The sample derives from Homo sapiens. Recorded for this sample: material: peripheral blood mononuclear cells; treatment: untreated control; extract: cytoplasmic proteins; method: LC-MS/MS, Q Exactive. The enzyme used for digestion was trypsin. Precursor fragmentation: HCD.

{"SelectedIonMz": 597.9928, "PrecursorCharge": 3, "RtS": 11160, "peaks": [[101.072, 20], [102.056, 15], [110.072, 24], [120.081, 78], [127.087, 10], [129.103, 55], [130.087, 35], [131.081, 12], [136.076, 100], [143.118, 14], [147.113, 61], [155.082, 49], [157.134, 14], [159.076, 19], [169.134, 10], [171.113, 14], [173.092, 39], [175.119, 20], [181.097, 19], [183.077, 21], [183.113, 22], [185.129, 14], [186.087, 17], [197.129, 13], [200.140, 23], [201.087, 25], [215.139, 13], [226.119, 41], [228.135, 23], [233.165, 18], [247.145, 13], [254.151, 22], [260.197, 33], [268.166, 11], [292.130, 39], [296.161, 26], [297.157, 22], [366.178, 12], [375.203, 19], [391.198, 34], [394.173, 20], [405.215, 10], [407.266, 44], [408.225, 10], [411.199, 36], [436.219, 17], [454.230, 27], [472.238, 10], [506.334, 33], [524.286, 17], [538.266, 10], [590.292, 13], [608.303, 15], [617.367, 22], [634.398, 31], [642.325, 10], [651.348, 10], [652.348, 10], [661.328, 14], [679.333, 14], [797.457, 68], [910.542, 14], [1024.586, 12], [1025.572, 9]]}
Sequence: EALGTPGAANLYQVFIK
Estimated probability: 99%
PTMs: none
Error: -0.1 ppm
Bond coverage: 10 of 16
Residues whose order the peaks leave open: E1-A2, L3-T5, P6-A9
Annotation:
Y immonium	136.08
F immonium	120.08
y6	797.46
y1	147.11
y1-H2O	129.10
int PG	155.08
y3	407.27
int PGA	226.12
int YQ	292.13
a2	173.09
int PGAAN	411.20
y1-NH3	130.09
int NLY	391.20
y4	506.33
y2	260.20
y5	634.40
b5-H2O	454.23
b3-H2O	296.16
b2	201.09
int NL-CO	200.14
int NL	228.14
y5-NH3	617.37
int PGAA	297.16
b2-H2O	183.08
Q immonium	101.07
int QVF	375.20
int GT	159.08
int PGAANL	524.29
int AN	186.09
b7-H2O	608.30
a1	102.06
int AL	185.13
int LG	171.11
int LG-CO	143.12
y7	910.54
int AL-CO	157.13
int VF	247.15
y8	1024.59
int GT-CO	131.08
int LYQ	405.22
b5	472.24
int YQVF	538.27
int PG-CO	127.09